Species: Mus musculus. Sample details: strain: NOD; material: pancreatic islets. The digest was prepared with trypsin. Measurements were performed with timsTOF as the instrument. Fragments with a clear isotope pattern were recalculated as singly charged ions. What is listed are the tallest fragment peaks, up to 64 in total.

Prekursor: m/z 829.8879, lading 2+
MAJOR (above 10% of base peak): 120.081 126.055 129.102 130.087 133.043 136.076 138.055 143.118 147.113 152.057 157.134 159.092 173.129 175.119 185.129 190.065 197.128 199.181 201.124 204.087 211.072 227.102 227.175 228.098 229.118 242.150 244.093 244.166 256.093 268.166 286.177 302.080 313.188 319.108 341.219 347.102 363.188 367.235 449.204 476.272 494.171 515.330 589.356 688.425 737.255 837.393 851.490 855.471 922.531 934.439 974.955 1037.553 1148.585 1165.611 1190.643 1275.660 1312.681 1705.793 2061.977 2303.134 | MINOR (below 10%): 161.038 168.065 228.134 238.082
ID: (cam)-C(cam)EFQDAYVLLSEK (about even); or C(cam)E(cam)FQDAYVLLSEK (less likely)
Precursor neutral mass: 1657.761 Da
Matched peaks for the leading candidate: imm. F at 120.081, y(1)-H2O at 129.102, y(1)-NH3 at 130.087, imm. C(cam) at 133.043, imm. Y at 136.076, y(1) at 147.113, int(LS-CO) at 173.129, a(1) at 190.065, int(LL-CO) at 199.181, int(LS) at 201.124, int(LL) at 227.175, int(QD) at 244.093, a(2) at 319.108, b(2) at 347.102, y(3) at 363.188, int(DAYV) at 449.204, y(4) at 476.272, b(3) at 494.171, y(5) at 589.356, y(6) at 688.425, b(5) at 737.255, y(7) at 851.490, y(8) at 922.531, y(9) at 1037.553, y(10)-NH3 at 1148.585, y(10) at 1165.611, y(11) at 1312.681